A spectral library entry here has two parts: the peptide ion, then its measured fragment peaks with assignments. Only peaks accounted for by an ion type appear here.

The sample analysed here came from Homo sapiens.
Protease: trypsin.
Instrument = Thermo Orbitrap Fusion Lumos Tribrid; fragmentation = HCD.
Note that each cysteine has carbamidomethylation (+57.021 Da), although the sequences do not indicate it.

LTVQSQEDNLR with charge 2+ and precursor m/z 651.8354
88.039: 92 imm. D; 101.071: 137 imm. Q; 102.054: 230 imm. E; 175.119: 516 y1; 187.143: 195 a2; 197.129: 299 b2-H2O; 215.139: 428 b2; 296.197: 198 b3-H2O; 402.246: 390 y3; 646.311: 253 y5
774.371: 247 y6; 861.406: 999 y7; 972.438: 398 y8-NH3; 989.464: 453 y8; 1088.528: 235 y9
Probability: 99%

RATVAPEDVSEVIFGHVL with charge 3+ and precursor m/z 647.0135
110.071: 172 imm. H; 120.080: 162 imm. F; 167.093: 64 internal GH-CO; 195.088: 152 internal GH; 217.082: 107 internal SE; 237.134: 85 internal HV; 294.157: 117 internal GHV; 342.129: 210 internal PED; 420.712: 80 b8++; 425.251: 125 y4
428.260: 118 b4; 441.226: 153 internal FGHV; 471.303: 152 a5; 499.299: 615 b5; 505.247: 67 b10-NH3++; 572.318: 216 y5; 685.411: 89 y6; 725.390: 166 b7; 784.467: 79 y7; 840.421: 999 b8
939.492: 94 b9; 1000.547: 98 y9; 1008.507: 161 b10-H2O; 1155.557: 166 b11
Probability: 99%

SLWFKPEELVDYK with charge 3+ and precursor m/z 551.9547
120.081: 48 imm. F; 129.102: 521 y1-H2O; 130.086: 50 y1-NH3; 136.076: 89 imm. Y; 147.112: 114 y1; 159.091: 368 imm. W; 173.128: 999 a2; 199.107: 25 internal PE-CO; 201.123: 96 b2; 227.102: 49 internal PE
276.170: 78 internal FK; 292.165: 31 y2-H2O; 306.159: 163 internal WF-CO; 310.176: 299 y2; 328.188: 24 internal LVD; 334.154: 44 internal WF; 356.145: 144 internal PEE; 425.202: 98 y3; 457.231: 17 internal ELVD; 469.228: 144 internal PEEL
496.749: 55 y8++; 524.270: 71 y4; 560.796: 58 y9++; 568.296: 71 internal PEELV; 637.355: 56 y5; 683.323: 142 internal PEELVD; 766.394: 52 y6; 895.441: 50 y7; 992.488: 382 y8; 1120.579: 48 y9
Probability: 99%

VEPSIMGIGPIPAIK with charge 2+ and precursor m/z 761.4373
129.103: 73 y1-H2O; 147.113: 94 y1; 157.098: 85 internal PS-CO; 167.081: 209 internal PS-H2O; 169.096: 132 internal PA; 185.092: 262 internal PS; 201.123: 174 a2; 229.118: 126 b2; 282.181: 95 internal IPA; 298.177: 240 a3
428.287: 999 y4; 638.430: 135 y6; 695.448: 429 y7; 808.535: 124 y8; 865.549: 245 y9; 996.599: 169 y10
Probability: 99%

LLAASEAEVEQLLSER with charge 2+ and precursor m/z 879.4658
173.092: 328 internal EA-CO; 175.118: 284 y1; 185.128: 159 internal LA; 199.180: 999 a2; 201.086: 83 internal EA; 201.123: 97 internal LS; 212.103: 114 internal AAS-H2O; 217.081: 148 internal SE; 227.175: 999 b2; 230.113: 112 internal AAS
256.165: 91 internal LAA; 270.107: 106 internal ASE-H2O; 288.120: 115 internal ASE; 298.212: 607 b3; 357.179: 82 internal VEQ; 359.156: 75 internal AASE; 369.250: 136 b4; 391.192: 370 y3; 417.162: 89 internal SEAE; 504.277: 231 y4
617.363: 207 y5; 745.420: 440 y6; 856.458: 120 y7-H2O; 874.463: 728 y7; 973.532: 625 y8; 1102.574: 539 y9; 1173.606: 700 y10; 1302.649: 240 y11; 1389.683: 483 y12; 1460.723: 182 y13
1531.763: 253 y14
Probability: 99%

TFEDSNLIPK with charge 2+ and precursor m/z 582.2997
84.044: 65 imm. E-H2O; 84.081: 58 imm. K-NH3; 86.096: 167 imm. L/I; 102.055: 39 imm. E; 120.080: 334 imm. F; 129.102: 97 y1-H2O; 130.086: 50 y1-NH3; 147.113: 122 y1; 221.128: 999 a2; 226.155: 89 y2-H2O
244.165: 513 y2; 249.123: 162 b2; 315.167: 55 internal SNL; 317.108: 55 internal DSN; 357.251: 89 y3; 430.193: 130 internal DSNL; 446.151: 81 internal EDSN; 786.450: 68 y7; 915.483: 80 y8
Probability: 99%